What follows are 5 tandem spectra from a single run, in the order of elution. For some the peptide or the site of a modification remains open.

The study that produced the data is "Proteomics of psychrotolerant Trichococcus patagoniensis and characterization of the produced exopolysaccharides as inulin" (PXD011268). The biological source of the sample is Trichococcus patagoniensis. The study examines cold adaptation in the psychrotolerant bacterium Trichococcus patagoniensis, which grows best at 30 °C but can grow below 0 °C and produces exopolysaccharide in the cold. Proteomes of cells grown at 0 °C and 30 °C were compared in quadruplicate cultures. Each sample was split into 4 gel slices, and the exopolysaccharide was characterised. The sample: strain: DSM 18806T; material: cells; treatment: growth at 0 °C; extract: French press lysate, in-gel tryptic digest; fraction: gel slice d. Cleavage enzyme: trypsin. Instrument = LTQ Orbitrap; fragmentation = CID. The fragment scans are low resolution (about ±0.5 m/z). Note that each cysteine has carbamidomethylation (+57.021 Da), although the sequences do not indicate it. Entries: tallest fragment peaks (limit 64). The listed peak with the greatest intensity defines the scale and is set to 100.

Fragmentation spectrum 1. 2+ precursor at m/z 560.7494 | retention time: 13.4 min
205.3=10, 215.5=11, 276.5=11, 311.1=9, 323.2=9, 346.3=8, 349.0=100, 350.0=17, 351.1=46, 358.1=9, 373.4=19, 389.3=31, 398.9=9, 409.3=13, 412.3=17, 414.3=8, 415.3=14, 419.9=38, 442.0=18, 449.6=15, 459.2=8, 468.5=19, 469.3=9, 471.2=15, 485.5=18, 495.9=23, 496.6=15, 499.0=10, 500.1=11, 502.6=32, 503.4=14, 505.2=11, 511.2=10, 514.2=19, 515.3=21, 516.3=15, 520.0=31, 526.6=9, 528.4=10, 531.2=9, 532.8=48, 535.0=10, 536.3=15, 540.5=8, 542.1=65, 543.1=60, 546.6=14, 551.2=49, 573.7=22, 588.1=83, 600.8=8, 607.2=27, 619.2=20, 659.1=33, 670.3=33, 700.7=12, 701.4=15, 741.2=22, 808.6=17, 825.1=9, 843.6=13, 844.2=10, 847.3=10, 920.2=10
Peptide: unidentified

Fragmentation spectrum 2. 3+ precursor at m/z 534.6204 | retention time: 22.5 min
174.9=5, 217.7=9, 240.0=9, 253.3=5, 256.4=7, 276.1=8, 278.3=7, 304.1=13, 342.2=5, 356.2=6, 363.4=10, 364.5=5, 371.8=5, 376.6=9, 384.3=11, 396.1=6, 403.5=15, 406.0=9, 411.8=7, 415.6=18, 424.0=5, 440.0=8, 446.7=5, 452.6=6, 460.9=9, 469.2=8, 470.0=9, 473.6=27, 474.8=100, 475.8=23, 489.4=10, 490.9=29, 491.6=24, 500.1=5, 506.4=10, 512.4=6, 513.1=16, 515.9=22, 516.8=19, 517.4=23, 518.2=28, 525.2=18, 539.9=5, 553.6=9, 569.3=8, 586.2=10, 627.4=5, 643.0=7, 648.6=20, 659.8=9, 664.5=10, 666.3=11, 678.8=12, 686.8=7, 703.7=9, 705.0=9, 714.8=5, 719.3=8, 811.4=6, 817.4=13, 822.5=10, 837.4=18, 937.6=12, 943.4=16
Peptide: unassigned

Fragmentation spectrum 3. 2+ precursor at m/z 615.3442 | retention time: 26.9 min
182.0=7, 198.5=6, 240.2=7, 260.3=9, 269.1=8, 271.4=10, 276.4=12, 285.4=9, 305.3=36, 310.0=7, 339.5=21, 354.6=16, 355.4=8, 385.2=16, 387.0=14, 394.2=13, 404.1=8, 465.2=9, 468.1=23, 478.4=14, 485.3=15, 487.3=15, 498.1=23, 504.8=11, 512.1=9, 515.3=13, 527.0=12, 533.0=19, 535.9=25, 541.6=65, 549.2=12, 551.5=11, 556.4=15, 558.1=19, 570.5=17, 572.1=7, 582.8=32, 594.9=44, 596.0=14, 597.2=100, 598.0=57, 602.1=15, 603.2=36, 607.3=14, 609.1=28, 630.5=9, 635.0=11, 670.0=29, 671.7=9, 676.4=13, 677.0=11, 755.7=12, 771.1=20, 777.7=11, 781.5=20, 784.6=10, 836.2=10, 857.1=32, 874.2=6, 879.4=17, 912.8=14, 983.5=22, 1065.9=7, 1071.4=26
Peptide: no confident match

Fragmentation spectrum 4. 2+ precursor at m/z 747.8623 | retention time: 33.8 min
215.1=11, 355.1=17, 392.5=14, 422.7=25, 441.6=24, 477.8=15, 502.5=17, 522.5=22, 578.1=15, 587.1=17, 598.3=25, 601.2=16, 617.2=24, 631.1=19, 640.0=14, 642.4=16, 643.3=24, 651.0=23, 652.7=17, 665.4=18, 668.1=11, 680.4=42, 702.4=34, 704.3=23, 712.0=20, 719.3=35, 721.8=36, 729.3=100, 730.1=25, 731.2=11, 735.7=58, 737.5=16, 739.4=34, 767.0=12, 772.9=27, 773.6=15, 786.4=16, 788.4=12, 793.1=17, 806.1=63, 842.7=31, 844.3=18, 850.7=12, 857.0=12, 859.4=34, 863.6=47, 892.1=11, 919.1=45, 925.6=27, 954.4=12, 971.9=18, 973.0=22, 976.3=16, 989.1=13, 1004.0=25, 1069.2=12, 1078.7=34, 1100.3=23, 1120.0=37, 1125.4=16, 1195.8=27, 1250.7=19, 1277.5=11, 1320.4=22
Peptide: ATDSFEAAADVIER - moderate, 70%
Peak labels: y8++ at 422.7, y5 at 631.1, b6 at 651.0, y6 at 702.4, b8 at 793.1, y8 at 844.3, b13 at 1320.4

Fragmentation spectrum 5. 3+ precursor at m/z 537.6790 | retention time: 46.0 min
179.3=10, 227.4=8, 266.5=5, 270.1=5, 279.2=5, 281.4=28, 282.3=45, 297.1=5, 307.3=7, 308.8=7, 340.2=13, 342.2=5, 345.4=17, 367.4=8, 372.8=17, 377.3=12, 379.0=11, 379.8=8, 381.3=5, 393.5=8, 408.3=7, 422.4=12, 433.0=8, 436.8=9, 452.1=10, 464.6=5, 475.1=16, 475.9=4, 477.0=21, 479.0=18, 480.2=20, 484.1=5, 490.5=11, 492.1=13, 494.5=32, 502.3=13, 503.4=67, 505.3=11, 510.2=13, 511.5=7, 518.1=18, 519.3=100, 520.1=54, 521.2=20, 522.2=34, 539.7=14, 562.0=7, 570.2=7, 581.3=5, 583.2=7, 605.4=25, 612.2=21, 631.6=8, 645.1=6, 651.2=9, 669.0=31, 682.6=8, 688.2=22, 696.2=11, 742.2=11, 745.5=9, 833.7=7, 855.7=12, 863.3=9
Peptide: unidentified